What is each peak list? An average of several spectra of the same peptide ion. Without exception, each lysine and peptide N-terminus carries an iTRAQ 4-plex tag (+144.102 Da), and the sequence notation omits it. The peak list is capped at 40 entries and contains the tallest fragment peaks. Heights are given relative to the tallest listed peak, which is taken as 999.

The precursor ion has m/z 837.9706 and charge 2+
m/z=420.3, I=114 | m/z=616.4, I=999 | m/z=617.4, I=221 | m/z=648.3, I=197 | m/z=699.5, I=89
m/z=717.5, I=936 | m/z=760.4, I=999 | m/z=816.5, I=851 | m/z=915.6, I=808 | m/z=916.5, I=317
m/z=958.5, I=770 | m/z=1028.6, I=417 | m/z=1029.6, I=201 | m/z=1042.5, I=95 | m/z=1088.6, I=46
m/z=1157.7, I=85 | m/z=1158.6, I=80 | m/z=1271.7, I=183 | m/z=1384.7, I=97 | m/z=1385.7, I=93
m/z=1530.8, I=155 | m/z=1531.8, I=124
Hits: {"GMAGGEIVVTPVEK": 0.99}
Mods: only the fixed ones
Calculated mass: 1673.9266 Da
Intensity explained: 92%
Source protein: Ferredoxin-dependent glutamate synthase 1, chloroplastic/mitochondrial (GLU1, Q9ZNZ7)
Protein positions: 1436-1449
Order not shown by the fragments: G1-A3, P11-V12
Labelled peaks:
  420.3 y2
  616.4 y4
  617.4 y4 isotope
  699.5 y5-H2O
  717.5 y5
  760.4 b7
  816.5 y6
  915.6 y7
  916.5 y7 isotope
  958.5 b9
  1028.6 y8
  1029.6 y8 isotope
  1042.5 b10-NH3
  1157.7 y9
  1271.7 y11
  1384.7 b13
  1385.7 b13 isotope

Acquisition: This one is from Arabidopsis thaliana. Fragmentation by CID. MS2 resolution: low (0.5 m/z tolerance).